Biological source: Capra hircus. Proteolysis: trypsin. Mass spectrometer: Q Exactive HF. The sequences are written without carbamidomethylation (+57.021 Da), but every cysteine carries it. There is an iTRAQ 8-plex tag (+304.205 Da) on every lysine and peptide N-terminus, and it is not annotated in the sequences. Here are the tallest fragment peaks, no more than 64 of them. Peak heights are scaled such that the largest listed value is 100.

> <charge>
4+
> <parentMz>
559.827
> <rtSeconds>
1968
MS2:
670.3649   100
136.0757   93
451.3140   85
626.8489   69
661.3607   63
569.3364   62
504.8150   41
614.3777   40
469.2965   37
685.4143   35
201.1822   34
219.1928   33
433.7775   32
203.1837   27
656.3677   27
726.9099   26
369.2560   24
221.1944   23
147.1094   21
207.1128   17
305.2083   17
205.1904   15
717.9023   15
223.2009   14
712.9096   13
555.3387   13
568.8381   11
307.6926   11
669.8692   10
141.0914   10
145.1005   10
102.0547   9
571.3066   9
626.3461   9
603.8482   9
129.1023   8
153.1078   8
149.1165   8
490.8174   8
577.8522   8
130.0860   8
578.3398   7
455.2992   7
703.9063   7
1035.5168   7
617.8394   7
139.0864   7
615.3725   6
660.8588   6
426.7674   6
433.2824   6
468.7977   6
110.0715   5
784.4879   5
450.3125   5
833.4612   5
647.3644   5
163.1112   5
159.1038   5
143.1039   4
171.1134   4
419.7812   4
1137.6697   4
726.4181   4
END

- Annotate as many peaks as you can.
  451.3140 → y1
614.3777 → y2
307.6926 → y2^2
685.4143 → y3
784.4879 → y4
369.2560 → b1^2
433.7775 → b2^2
469.2965 → b3^2
504.8150 → b4^2
1137.6697 → b5
569.3364 → b5^2
626.8489 → b6^2
670.3649 → b7^2
726.9099 → b8^2
617.8394 → b6-H2O^2
661.3607 → b7-H2O^2
717.9023 → b8-H2O^2
171.1134 → int VA
102.0547 → imm. E
136.0757 → imm. Y
305.2083 → tag ion

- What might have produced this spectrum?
  KEAAEN(deam)SLVAYK - 98%

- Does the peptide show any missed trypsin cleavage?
  The missed-cleavage count is 1, with no cut after K1.